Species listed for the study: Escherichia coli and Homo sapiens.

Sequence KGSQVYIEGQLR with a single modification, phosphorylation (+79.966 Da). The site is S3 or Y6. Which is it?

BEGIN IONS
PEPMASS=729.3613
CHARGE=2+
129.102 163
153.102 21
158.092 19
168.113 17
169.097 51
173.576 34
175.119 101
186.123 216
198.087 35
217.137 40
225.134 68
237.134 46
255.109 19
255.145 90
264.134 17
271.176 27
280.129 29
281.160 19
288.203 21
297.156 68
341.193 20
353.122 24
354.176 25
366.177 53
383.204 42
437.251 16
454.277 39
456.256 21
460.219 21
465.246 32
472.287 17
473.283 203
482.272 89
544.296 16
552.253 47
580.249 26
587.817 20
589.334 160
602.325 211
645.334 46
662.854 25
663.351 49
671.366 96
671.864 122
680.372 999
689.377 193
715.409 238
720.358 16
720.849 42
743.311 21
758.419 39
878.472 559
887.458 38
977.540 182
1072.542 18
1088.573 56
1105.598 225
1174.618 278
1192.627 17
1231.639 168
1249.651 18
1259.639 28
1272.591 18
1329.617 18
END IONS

The modification is assigned to S3: KGS[+79.9663]QVYIEGQLR. ion(s): y_7 at 878.472, y_8 at 977.540 and y_9 at 1105.598 | fits: S3 | does not fit: Y6.

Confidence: 0.99
Peak labels: 175.119: y_1 +R | 288.203: y_2 +L | 473.283: y_4 +GQ | 602.325: y_5 +E | 715.409: y_6 +I | 878.472: y_7 +Y | 977.540: y_8 +V | 1105.598: y_9 +Q | 1272.591: y_10 +S[+79.9663] | 1329.617: y_11 +G | 186.123: b_2 +KG | 353.122: b_3 +S[+79.9663] | 580.249: b_5 +QV | 743.311: b_6 +Y | 158.092: y_1-NH3 | 271.176: y_2-NH3 | 456.256: y_4-NH3 | 1088.573: y_9-NH3 | 544.296: y_9-H2O^2+ | 1174.618: y_10-H3PO4 | 587.817: y_10-H3PO4^2+ | 1231.639: y_11-H3PO4 | 168.113: b_2-H2O | 169.097: b_2-NH3 | 255.145: b_3-H3PO4 | 383.204: b_4-H3PO4 | 482.272: b_5-H3PO4 | 645.334: b_6-H3PO4 | 758.419: b_7-H3PO4 | 887.458: b_8-H3PO4 | 1072.542: b_10-H3PO4 | 552.253: a_5 | 680.372: p-H3PO4^2+ | 720.358: p-H2O^2+ | 720.849: p-NH3^2+